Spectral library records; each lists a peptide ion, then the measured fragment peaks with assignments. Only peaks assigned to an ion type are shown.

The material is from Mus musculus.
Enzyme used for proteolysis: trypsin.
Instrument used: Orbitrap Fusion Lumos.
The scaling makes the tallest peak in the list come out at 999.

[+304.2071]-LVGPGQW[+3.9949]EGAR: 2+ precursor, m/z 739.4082
112.087	42	R-NH3 immonium
155.081	37	internal GP
158.092	121	y_1-NH3
175.119	355	y_1
229.129	72	y_2-NH3
283.140	119	internal PGQ
286.151	98	y_3-NH3
303.178	593	y_3
305.214	340	whole tag
340.162	108	internal GPGQ
390.304	350	a_1
415.194	44	y_4-NH3
418.299	999	b_1
432.220	114	y_4
473.214	56	internal PGQW[+3.9949]
489.372	76	a_2
517.367	521	b_2
574.388	393	b_3
602.257	33	internal PGQW[+3.9949]E
605.268	531	y_5-NH3
622.294	72	y_5
659.279	59	internal PGQW[+3.9949]EG
728.463	84	b_5
807.376	39	y_7
856.522	119	b_6
887.402	95	y_8-NH3
904.426	292	y_8
944.422	260	y_9-NH3
961.447	754	y_9
1043.494	60	y_10-NH3
1046.594	42	b_7
1060.516	678	y_10
1175.637	63	b_8
Reliability: 0.90

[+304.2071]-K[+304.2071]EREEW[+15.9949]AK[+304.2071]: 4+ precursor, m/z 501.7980
305.214	525	whole tag
369.261	167	b_1 2+
433.782	265	b_2 2+
451.318	999	y_1
522.356	765	y_2
569.810	181	y_6 2+
706.419	618	y_3-H2O
724.428	253	y_3
733.400	165	b_6-NH3 2+
1134.672	468	b_4-NH3
1252.746	696	a_5
1263.715	626	b_5-NH3
1280.742	956	b_5
1482.812	216	b_6
1553.850	211	b_7
Reliability: 0.90

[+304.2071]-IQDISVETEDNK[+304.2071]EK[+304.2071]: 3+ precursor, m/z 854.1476
305.216	669	whole tag
390.306	371	a_1
418.301	674	b_1
451.322	612	y_1
546.360	401	b_2
580.366	210	y_2
621.370	140	y_5 2+
633.392	113	a_3
661.389	999	b_3
685.894	84	y_6 2+
736.421	132	y_7 2+
774.472	355	b_4
861.507	252	b_5
942.556	156	b_6-H2O
950.532	115	y_11 2+
960.578	101	b_6
1055.573	185	b_13 2+
1089.619	138	b_7
1126.714	482	y_4
1241.737	113	y_5
1370.788	133	y_6
1416.735	87	b_10-H2O
1434.734	114	b_10
1471.848	116	y_7
1600.880	140	y_8
1786.989	90	y_10
1981.072	89	b_12
Reliability: 0.99